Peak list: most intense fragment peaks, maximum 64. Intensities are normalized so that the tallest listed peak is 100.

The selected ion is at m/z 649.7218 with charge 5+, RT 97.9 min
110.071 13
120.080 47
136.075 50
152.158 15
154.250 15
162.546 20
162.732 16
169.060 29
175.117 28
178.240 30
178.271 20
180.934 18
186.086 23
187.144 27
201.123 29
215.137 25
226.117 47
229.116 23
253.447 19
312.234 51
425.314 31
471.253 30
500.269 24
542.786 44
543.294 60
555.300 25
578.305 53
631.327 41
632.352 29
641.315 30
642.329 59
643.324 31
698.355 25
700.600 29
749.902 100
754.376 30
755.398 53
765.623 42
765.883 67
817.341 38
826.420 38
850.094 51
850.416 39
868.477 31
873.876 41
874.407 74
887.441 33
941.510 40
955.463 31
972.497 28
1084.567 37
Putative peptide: GQDFHIAGESYAGHYIPVFASEILSHKDR (high, 90%)
Mods: none; Formula: C147H214N40O44; Precursor error: -0.4 ppm; Bond coverage: 10 of 28; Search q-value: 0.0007; Measured neutral mass: 3243.573 Da
Marked peaks:
110.071 13 Imm-H
120.080 47 Imm-F
136.075 50 Imm-Y
152.158 15 n/a
154.250 15 n/a
162.546 20 n/a
162.732 16 n/a
169.060 29 b2-NH3
175.117 28 y1
178.240 30 n/a
178.271 20 n/a
180.934 18 n/a
186.086 23 b2
187.144 27 n/a
201.123 29 n/a
215.137 25 n/a
226.117 47 n/a
229.116 23 n/a
253.447 19 n/a
312.234 51 n/a
425.314 31 n/a
471.253 30 n/a
500.269 24 y13 3+
542.786 44 y9 2+
543.294 60 n/a
555.300 25 y4
578.305 53 y10 2+
631.327 41 n/a
632.352 29 n/a
641.315 30 n/a
642.329 59 y5
643.324 31 y11-NH3 2+
698.355 25 n/a
700.600 29 n/a
749.902 100 y13 2+
754.376 30 n/a
755.398 53 y6
765.623 42 n/a
765.883 67 n/a
817.341 38 b15 2+
826.420 38 n/a
850.094 51 n/a
850.416 39 n/a
868.477 31 n/a
873.876 41 b16 2+
874.407 74 n/a
887.441 33 y24 3+
941.510 40 n/a
955.463 31 n/a
972.497 28 n/a
1084.567 37 y9

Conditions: The sample: organism: Saccharomyces cerevisiae. Digestion protease: trypsin. Ion dissociation was performed by HCD.